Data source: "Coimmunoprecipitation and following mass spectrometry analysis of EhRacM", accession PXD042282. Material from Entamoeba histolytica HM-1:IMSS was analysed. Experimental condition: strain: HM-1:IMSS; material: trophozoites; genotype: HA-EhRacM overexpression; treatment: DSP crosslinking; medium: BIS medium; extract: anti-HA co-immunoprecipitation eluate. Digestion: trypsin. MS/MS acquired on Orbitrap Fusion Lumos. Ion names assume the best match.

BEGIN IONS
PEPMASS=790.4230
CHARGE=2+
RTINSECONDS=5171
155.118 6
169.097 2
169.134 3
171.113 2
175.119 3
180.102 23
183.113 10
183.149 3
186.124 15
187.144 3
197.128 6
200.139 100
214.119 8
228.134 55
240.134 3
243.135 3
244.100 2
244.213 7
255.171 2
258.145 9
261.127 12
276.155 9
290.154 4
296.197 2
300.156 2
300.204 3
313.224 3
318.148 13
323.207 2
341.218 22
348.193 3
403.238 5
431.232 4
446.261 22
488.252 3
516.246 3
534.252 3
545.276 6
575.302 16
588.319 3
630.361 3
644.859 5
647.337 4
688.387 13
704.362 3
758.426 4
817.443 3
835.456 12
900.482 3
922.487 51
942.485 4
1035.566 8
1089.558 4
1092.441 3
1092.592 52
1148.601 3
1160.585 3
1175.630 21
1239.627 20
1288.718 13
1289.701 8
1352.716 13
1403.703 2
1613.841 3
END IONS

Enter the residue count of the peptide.
Peptide length = 14 residues.

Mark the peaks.
y2 276.155; y4 446.261; y5 575.302; y6 688.387; y7 835.456; y8 922.487; y9 1035.566; y10 1092.592; y11 1239.627; y12 1352.716; b2 228.134; b3 341.218; b4 488.252; b5 545.276; y2-18 258.145; y7-18 817.443; y11-64 1175.630; y12-64 1288.718; b3-18 323.207; a2 200.139; a3 313.224; parent-64(2+) 758.426; GI internal 171.113; LE internal 243.135; LM[+15.9949] internal 261.127; LEG internal 300.156; LM[+15.9949]G internal 318.148; ISF internal 348.193; ILM[+15.9949]G internal 431.232

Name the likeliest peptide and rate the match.
NILM[+15.9949]GISFLEGIEK, probability 99%